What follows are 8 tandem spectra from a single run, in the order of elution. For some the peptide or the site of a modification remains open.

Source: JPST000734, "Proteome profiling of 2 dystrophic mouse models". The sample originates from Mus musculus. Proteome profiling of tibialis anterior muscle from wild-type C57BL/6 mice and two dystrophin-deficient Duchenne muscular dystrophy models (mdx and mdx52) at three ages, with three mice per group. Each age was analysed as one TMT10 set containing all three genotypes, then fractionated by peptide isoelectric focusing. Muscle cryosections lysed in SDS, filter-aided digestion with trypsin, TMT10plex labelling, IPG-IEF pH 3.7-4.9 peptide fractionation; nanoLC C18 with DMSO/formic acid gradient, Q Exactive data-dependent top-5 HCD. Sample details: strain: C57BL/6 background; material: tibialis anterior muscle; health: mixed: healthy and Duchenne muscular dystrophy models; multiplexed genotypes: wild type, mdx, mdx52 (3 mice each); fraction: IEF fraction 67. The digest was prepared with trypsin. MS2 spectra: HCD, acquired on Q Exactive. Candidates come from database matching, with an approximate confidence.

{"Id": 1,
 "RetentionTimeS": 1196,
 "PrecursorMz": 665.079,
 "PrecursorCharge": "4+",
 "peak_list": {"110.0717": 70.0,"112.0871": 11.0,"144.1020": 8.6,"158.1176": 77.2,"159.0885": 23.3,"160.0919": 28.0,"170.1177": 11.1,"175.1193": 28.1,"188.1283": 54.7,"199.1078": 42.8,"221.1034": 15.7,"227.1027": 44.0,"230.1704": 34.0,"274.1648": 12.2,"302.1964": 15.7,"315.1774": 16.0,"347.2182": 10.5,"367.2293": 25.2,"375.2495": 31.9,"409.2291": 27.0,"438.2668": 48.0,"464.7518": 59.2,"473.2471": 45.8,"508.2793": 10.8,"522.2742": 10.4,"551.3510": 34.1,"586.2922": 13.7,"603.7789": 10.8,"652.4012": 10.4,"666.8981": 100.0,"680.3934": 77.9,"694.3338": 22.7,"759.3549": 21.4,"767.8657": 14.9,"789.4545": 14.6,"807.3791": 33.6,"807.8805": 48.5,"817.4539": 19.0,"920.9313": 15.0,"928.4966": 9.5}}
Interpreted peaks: 110.07 H immonium, 112.09 R-NH3 immonium, 160.09 y3++, 175.12 y1+, 199.11 int. PE-CO, 227.10 int. PE, 230.17 cleaved tag, 315.18 y6++, 367.23 b1+, 409.23 b5++, 438.27 b2+, 464.75 y9++, 473.25 y5+, 522.27 b7++, 551.35 b3+, 586.29 y11++, 652.40 a4+, 680.39 b4+, 694.33 y13++, 789.45 a5+, 817.45 b5+, 928.50 y9+
Potential peptides: {"(+229.16)-HALEHPEPESEQN(+0.98)GLERPGSGR isolated at M+1": "90%"}
Mods: a TMT 6/10/11-plex tag on the N-terminus and deamidation on N13; Protein match: Ankyrin repeat domain-containing protein 2 (Ankrd2, Q9WV06)

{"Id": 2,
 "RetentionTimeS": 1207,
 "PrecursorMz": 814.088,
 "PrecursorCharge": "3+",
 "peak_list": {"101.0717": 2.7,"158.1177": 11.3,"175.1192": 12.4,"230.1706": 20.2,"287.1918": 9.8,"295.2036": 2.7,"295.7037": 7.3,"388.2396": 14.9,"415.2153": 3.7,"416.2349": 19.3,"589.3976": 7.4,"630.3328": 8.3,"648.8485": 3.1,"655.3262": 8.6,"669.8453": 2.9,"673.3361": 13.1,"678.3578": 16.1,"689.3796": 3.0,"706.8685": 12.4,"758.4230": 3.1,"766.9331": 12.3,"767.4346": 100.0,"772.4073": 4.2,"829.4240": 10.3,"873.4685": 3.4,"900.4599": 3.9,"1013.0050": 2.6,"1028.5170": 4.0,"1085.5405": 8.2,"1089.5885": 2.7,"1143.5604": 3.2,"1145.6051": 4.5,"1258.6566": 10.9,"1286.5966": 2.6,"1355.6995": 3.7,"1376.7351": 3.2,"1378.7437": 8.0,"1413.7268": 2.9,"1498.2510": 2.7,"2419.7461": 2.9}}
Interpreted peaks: 101.07 Q immonium, 175.12 y1+, 230.17 cleaved tag, 287.19 b1+, 295.20 y3++, 388.24 a2+, 416.23 b2+, 589.40 y3+, 655.33 b5-H2O+, 669.85 y11-NH3++, 673.34 b5+, 678.36 y11++, 706.87 y12++, 772.41 b6+, 829.42 b7+, 900.46 b8+, 1013.01 y19++, 1028.52 b9+, 1085.54 b10+, 1145.61 y9+, 1258.66 y10+, 1355.70 y11+
Potential peptides: {"(+229.16)-GEP(+15.99)GSVGAQGPP(+15.99)GPSGEEGK(+229.16)R": "70%"}

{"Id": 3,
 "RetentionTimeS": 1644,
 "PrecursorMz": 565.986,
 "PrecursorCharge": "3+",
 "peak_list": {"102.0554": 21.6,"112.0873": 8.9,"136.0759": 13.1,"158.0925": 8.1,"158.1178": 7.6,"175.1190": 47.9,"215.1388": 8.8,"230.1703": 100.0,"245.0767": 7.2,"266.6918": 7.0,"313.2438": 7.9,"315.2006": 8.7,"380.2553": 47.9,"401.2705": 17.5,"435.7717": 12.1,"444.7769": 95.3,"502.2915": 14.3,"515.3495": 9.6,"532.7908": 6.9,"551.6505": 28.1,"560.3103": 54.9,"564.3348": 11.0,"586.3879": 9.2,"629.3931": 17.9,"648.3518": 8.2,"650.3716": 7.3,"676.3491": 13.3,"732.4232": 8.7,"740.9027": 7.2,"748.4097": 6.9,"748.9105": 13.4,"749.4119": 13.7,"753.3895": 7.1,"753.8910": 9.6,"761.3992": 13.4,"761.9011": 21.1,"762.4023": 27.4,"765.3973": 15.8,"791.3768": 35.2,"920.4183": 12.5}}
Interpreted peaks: 102.06 E immonium, 112.09 R-NH3 immonium, 136.08 Y immonium, 158.09 y1-NH3+, 175.12 y1+, 230.17 cleaved tag, 266.69 y2++, 515.35 y2-NH3+, 560.31 precursor-NH3+++, 629.39 y3-H2O+, 650.37 a3+
Potential peptides: {"(+229.16)-RYEEEIN(+0.98)K(+229.16)R": "75%"}

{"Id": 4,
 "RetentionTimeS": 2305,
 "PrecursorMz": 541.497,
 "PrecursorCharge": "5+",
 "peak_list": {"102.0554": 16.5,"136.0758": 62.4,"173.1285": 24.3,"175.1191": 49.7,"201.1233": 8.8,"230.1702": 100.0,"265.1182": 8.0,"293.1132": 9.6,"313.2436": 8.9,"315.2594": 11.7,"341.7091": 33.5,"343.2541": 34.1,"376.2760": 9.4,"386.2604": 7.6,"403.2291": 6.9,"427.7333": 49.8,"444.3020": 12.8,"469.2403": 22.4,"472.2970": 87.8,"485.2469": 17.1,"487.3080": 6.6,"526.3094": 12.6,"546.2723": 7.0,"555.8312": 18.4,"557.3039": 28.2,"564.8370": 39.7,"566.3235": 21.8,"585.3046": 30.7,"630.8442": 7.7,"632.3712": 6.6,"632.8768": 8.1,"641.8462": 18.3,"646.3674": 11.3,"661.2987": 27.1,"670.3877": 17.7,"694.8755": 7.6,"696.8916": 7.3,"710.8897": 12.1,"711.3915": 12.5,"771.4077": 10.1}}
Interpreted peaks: 102.06 E immonium, 136.08 Y immonium, 173.13 int. IS-CO, 175.12 y1+, 201.12 int. IS, 230.17 cleaved tag, 265.12 int. YE-CO, 293.11 int. YE, 315.26 a1+, 341.71 y5++, 343.25 b1+, 427.73 y7++, 444.30 a2+, 472.30 b2+, 485.25 y8++, 526.31 y4+, 555.83 b6-H2O++, 564.84 b6++, 585.30 y10++, 641.85 y11++, 646.37 b7++, 710.89 b8++, 711.39 b8++ iso1, 771.41 b5+
Potential peptides: {"(+229.16)-LEPSN(+0.98)K(+229.16)YEISIDGDRHTLR isolated at M+1": "90%"}
Mods: a TMT 6/10/11-plex tag on the N-terminus, deamidation on N5 and a TMT 6/10/11-plex tag on K6; Protein match: Titin (Ttn, A2ASS6)

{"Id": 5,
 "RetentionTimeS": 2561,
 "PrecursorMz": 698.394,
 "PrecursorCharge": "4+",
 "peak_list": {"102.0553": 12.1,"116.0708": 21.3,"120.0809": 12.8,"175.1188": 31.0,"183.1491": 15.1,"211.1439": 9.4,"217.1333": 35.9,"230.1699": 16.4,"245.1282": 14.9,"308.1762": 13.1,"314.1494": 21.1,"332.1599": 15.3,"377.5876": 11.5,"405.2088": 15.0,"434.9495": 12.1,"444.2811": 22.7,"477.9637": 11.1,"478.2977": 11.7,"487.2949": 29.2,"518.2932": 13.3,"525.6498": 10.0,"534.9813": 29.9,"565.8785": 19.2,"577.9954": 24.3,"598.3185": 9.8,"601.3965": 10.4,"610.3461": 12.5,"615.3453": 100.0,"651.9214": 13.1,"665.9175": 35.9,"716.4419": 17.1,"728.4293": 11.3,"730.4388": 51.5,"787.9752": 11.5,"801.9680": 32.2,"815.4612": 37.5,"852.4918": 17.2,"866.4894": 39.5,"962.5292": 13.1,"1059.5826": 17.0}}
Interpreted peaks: 102.06 E immonium, 120.08 F immonium, 175.12 y1+, 183.15 int. LP-CO, 211.14 int. LP, 217.13 int. PF-CO, 230.17 cleaved tag, 245.13 int. PF, 308.18 y5++, 314.15 int. PFS-H2O, 332.16 int. PFS, 377.59 b4+++, 405.21 y3+, 444.28 b6+++, 487.29 b7+++, 518.29 y4+, 534.98 b8+++, 565.88 b4++, 578.00 b9+++, 598.32 y5-NH3+, 601.40 b5++, 610.35 b10+++, 615.35 y5+, 665.92 b6++, 728.43 y6+, 730.44 b7++, 801.97 b8++, 815.46 y7+, 866.49 b9++, 962.53 y8+, 1059.58 y9+
Potential peptides: {"(+229.16)-K(+229.16)K(+229.16)GEAEEE(+14.02)EPFSLPLTER": "80%"}

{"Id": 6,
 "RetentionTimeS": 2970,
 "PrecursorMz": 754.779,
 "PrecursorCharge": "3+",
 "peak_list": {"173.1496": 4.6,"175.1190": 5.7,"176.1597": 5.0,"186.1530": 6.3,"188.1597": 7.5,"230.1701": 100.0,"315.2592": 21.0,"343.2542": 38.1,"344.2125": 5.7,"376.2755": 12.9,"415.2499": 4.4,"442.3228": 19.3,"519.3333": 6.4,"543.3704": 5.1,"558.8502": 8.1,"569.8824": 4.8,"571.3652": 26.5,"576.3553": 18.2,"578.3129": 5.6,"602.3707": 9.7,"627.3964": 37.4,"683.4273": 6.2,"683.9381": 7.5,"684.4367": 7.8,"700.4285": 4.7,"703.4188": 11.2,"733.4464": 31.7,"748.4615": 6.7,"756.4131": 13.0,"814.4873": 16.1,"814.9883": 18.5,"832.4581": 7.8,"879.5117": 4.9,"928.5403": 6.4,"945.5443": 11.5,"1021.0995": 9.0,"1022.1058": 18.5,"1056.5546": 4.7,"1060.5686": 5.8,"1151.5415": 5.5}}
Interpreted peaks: 230.17 cleaved tag, 315.26 a1+, 343.25 b1+, 376.28 y1+, 442.32 b2+, 519.33 y2+, 543.37 a3+, 569.88 b6++, 571.37 b3+, 602.37 y3-CH4SO+, 627.40 b7++, 683.43 int. PLK(+229.16)D, 683.94 b8++, 684.44 b8++ iso1, 703.42 y4-CH4SO+, 733.45 precursor-CH4SO+++, 748.46 b9++, 832.46 y5-CH4SO+, 945.54 y6-CH4SO+, 1060.57 y7-CH4SO+
Potential peptides: {"(+229.16)-IVEPLK(+229.16)DIETM(+15.99)E(+14.02)K(+229.16)": "90%"}
Mods: a TMT 6/10/11-plex tag on the N-terminus, a TMT 6/10/11-plex tag on K6, oxidation on M11, methylation on E12 and a TMT 6/10/11-plex tag on K13; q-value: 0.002; Protein match: Titin (Ttn, A2ASS6)

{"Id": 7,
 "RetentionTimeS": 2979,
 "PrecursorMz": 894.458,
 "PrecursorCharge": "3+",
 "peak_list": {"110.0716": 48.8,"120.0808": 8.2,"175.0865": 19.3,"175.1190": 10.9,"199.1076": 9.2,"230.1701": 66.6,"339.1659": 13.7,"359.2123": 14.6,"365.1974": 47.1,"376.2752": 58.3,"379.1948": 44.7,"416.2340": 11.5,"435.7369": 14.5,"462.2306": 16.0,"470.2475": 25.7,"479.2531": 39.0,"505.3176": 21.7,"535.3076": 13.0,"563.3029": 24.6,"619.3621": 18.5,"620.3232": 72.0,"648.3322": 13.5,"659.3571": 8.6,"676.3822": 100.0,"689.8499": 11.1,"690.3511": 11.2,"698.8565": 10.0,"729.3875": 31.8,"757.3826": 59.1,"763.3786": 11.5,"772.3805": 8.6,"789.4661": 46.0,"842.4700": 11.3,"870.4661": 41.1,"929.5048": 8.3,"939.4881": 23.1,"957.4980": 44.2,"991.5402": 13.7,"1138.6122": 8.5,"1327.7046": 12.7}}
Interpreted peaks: 110.07 H immonium, 120.08 F immonium, 199.11 int. PT, 230.17 cleaved tag, 359.21 b1+, 376.28 y1+, 379.19 b5++, 416.23 b2+, 435.74 b6++, 470.25 b7-H2O++, 479.25 b7++, 505.32 y2+, 535.31 a3+, 563.30 b3+, 619.36 y3+, 620.32 b4+, 648.33 b11-H2O++, 659.36 y4-NH3+, 676.38 y4+, 698.86 b12-H2O++, 729.39 a5+, 757.38 b5+, 763.38 b13-H2O++, 772.38 b13++, 789.47 y5+, 842.47 a6+, 870.47 b6+, 929.50 a7+, 939.49 b7-H2O+, 957.50 b7+, 991.54 y6+, 1138.61 y7+
Potential peptides: {"(+229.16)-EGFGHLSPTGTTEFW(+15.99)LGNEK(+229.16)": "90%"}
Mods: a TMT 6/10/11-plex tag on the N-terminus, oxidation on W15 and a TMT 6/10/11-plex tag on K20; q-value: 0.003; Protein match: Fibrinogen gamma chain (Fgg, Q8VCM7)

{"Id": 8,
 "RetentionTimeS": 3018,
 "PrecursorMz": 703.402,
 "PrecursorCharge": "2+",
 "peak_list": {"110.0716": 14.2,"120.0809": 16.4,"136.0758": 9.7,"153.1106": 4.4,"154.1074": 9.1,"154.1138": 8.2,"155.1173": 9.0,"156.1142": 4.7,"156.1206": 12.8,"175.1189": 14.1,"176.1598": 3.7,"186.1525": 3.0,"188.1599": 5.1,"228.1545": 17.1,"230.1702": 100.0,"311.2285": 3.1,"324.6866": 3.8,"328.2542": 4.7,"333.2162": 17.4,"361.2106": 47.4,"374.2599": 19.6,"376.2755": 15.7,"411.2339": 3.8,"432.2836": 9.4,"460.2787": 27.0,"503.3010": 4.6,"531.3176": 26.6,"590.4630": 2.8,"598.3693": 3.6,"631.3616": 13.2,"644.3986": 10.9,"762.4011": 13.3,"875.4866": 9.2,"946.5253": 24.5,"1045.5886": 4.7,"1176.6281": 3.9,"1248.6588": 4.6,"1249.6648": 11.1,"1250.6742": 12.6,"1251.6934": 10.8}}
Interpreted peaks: 230.17 cleaved tag, 333.22 a1+, 361.21 b1+, 376.28 y1+, 432.28 a2+, 460.28 b2+, 531.32 b3+, 644.40 b4+, 762.40 y4+, 875.49 y5+, 946.53 y6+, 1045.59 y7+
Potential peptides: {"(+229.16)-MVALM(+15.99)QE(-18.01)K(+229.16)": "90%"}
Mods: a TMT 6/10/11-plex tag on the N-terminus, oxidation on M5, dehydration on E7 and a TMT 6/10/11-plex tag on K8; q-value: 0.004